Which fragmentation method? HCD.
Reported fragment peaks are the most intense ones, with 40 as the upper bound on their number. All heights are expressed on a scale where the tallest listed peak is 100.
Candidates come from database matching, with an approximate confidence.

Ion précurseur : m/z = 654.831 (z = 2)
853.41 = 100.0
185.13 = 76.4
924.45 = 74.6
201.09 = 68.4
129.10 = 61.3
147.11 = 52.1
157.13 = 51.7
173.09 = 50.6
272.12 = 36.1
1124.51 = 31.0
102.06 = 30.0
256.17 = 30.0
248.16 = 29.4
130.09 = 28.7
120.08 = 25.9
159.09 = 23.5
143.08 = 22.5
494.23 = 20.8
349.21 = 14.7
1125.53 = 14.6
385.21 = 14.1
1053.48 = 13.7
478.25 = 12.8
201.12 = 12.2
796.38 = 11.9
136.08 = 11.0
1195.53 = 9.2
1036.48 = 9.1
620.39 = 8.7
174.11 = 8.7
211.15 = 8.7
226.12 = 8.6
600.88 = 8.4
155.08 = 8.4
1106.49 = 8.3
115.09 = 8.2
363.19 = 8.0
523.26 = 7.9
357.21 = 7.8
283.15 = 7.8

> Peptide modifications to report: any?
Modifications to report: none.

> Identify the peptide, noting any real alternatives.
1. LAAEAGGNFETTK - 0.99

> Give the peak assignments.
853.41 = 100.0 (y8)
185.13 = 76.4 (b2)
924.45 = 74.6 (y9)
201.09 = 68.4 (int. AE)
129.10 = 61.3 (y1-H2O)
147.11 = 52.1 (y1)
157.13 = 51.7 (a2)
173.09 = 50.6 (int. AE-CO)
272.12 = 36.1 (int. AAE)
1124.51 = 31.0 (y11)
102.06 = 30.0 (Imm-E)
256.17 = 30.0 (b3)
248.16 = 29.4 (y2)
130.09 = 28.7 (y1-NH3)
120.08 = 25.9 (Imm-F)
159.09 = 23.5 (?)
143.08 = 22.5 (int. AA)
494.23 = 20.8 (?)
349.21 = 14.7 (y3)
1125.53 = 14.6 (?)
385.21 = 14.1 (b4)
1053.48 = 13.7 (y10)
478.25 = 12.8 (y4)
201.12 = 12.2 (?)
796.38 = 11.9 (y7)
136.08 = 11.0 (?)
1195.53 = 9.2 (?)
1036.48 = 9.1 (?)
620.39 = 8.7 (?)
174.11 = 8.7 (?)
211.15 = 8.7 (?)
226.12 = 8.6 (?)
600.88 = 8.4 (?)
155.08 = 8.4 (?)
1106.49 = 8.3 (?)
115.09 = 8.2 (int. AA-CO)
363.19 = 8.0 (?)
523.26 = 7.9 (?)
357.21 = 7.8 (a4)
283.15 = 7.8 (?)